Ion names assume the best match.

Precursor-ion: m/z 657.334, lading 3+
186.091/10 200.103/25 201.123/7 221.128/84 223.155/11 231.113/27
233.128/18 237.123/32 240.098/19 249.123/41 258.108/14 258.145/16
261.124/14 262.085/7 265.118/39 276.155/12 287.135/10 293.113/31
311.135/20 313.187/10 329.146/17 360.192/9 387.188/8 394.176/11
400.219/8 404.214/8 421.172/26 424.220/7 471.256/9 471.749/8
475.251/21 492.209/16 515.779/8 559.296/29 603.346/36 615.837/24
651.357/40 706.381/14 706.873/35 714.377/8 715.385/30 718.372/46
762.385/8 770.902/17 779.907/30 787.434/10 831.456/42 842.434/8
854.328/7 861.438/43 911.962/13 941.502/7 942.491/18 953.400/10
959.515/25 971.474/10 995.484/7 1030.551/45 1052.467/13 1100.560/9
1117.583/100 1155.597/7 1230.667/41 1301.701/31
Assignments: {"y_2 +EK": 276.16, "y_3 +Q": 404.21, "y_4 +A": 475.25, "y_5 +K": 603.35, "y_6 +D": 718.37, "y_7 +I": 831.46, "y_8 +Q": 959.52, "y_9 +A": 1030.55, "y_9^2": 515.78, "y_10 +S": 1117.58, "y_10^2": 559.30, "y_11 +L": 1230.67, "y_11^2": 615.84, "y_12 +A": 1301.70, "y_12^2": 651.36, "y_13^2 +Q": 715.39, "y_14^2 +E": 779.91, "y_15^2 +Y": 861.44, "y_16^2 +T": 911.96, "b_2 +FT": 249.12, "y_2-H2O": 258.15, "y_3-NH3": 387.19, "y_8-H2O": 941.50, "y_8-NH3": 942.49, "y_8-H2O^2": 471.26, "y_8-NH3^2": 471.75, "y_10-NH3": 1100.56, "y_13-H2O^2": 706.38, "y_13-NH3^2": 706.87, "y_14-H2O^2": 770.90, "b_2-H2O": 231.11, "b_3-H2O": 394.18, "a_2": 221.13, "int. QA": 200.10, "int. LS": 201.12, "int. TY-CO": 237.12, "int. EQ-H2O": 240.10, "int. EQ": 258.11, "int. TY": 265.12, "int. SAQ": 287.14, "int. YE": 293.11, "int. EQA-H2O": 311.14, "int. QAL": 313.19, "int. EQA": 329.15, "int. QALS": 400.22, "int. YEQ": 421.17, "int. YEQA": 492.21}
Peptide matches: {"FTYEQALSAQIDKAQEK": "99%"}
Modifications: none | Chemical formula: C87H136N22O30 | Intensity explained: 88% | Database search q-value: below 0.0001

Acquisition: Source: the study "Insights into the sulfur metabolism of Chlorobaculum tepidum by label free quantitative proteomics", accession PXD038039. Taxonomy: Chlorobaculum tepidum TLS. Experimental condition: material: whole cell lysate; time: 40 hours post incubation. The peptides result from digestion with trypsin. Fragmentation | HCD.